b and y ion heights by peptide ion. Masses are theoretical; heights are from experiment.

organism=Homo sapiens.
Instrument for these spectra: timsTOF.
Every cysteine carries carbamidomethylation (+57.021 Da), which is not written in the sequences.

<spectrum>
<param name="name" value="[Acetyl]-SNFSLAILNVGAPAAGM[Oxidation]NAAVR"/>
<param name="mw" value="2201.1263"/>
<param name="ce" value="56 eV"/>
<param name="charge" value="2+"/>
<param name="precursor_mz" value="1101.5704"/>
<mzs>1427.742 1326.705 1101.594 1101.547 1002.525 973.488 662.314 416.262 274.187</mzs>
<intensities>8 100 52 92 62 76 83 78 59</intensities>
<annotation>"y15" "b13" "b10" "y12" "b9" "y10" "b6" "y4" "y2"</annotation>
</spectrum>

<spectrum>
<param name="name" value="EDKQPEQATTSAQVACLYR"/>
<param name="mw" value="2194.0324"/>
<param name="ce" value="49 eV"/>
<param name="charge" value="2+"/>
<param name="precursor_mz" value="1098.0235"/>
<mzs>1340.663 1269.626 1027.469 980.498 909.461 781.403 682.334 598.283 501.230 373.172</mzs>
<intensities>43 60 10 45 71 64 44 47 100 53</intensities>
<annotation>"y12" "y11" "b9" "y8" "y7" "y6" "y5" "b5" "b4" "b3"</annotation>
</spectrum>

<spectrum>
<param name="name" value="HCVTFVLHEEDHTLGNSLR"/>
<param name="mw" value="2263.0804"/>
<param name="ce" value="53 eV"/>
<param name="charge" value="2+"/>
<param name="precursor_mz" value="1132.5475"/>
<mzs>1520.745 1407.661 1012.517 897.490 857.434 744.350 645.281 498.213</mzs>
<intensities>59 76 56 100 19 69 54 100</intensities>
<annotation>"y13" "y12" "y9" "y8" "b7" "b6" "b5" "b4"</annotation>
</spectrum>

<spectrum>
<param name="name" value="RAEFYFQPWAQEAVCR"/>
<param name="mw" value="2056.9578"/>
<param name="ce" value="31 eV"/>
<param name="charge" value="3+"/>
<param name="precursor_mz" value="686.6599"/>
<mzs>1296.616 1225.579 1116.526 1019.473 942.447 942.430 833.393 814.388 777.362 762.356 667.320 648.812 634.298 622.796 613.293 558.766 505.255 504.257 434.218 407.698 357.188 335.150</mzs>
<intensities>47 22 82 38 40 28 50 19 81 40 78 46 35 31 51 100 27 36 37 64 56 32</intensities>
<annotation>"b10" "b9" "y9" "y8" "b7" "b15(2+)" "y7" "b6" "b12(2+)" "y6" "b5" "b10(2+)" "y5" "y10(2+)" "b9(2+)" "y9(2+)" "y4" "b4" "y3" "b6(2+)" "b3" "y2"</annotation>
</spectrum>

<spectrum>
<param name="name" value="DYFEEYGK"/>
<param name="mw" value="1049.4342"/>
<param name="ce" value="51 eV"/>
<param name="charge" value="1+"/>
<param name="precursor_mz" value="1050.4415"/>
<mzs>935.415 904.336 847.314 772.351 684.251 625.283 555.209 496.240 426.166 367.198 279.098</mzs>
<intensities>16 43 31 42 37 29 32 37 48 100 9</intensities>
<annotation>"y7" "b7" "b6" "y6" "b5" "y5" "b4" "y4" "b3" "y3" "b2"</annotation>
</spectrum>

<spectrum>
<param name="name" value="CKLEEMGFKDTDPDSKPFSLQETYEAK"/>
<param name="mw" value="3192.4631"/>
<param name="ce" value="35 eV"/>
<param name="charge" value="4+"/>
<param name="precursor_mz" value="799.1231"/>
<mzs>1068.521 1035.979 981.489 941.422 877.374 870.428 868.405 833.858 791.343 764.388 740.346 727.818 660.302 656.825 619.781 608.298 531.260 402.217</mzs>
<intensities>86 55 21 43 44 61 22 51 54 100 62 58 41 65 97 48 53 57</intensities>
<annotation>"y9" "y18(2+)" "y8" "b16(2+)" "b15(2+)" "y15(2+)" "y7" "b14(2+)" "b6" "y13(2+)" "y6" "b12(2+)" "b5" "y11(2+)" "b10(2+)" "y10(2+)" "b4" "b3"</annotation>
</spectrum>

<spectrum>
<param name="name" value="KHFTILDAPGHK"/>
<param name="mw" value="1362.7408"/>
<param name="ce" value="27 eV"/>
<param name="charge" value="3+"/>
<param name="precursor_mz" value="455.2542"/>
<mzs>1098.594 951.526 926.509 855.472 850.478 740.445 737.394 627.361 624.310 609.325 549.801 514.277 509.283 476.267 463.758 438.246 428.240 413.230 341.193 314.184 284.172 266.161 255.145</mzs>
<intensities>7 10 1 14 10 5 34 28 48 4 13 23 70 12 17 100 14 9 16 9 26 20 15</intensities>
<annotation>"y10" "y9" "b8" "b7" "y8" "b6" "y7" "b5" "y6" "b11(2+)" "y10(2+)" "b4" "y5" "y9(2+)" "b8(2+)" "y4" "b7(2+)" "b3" "y3" "b5(2+)" "y2" "b2" "y5(2+)"</annotation>
</spectrum>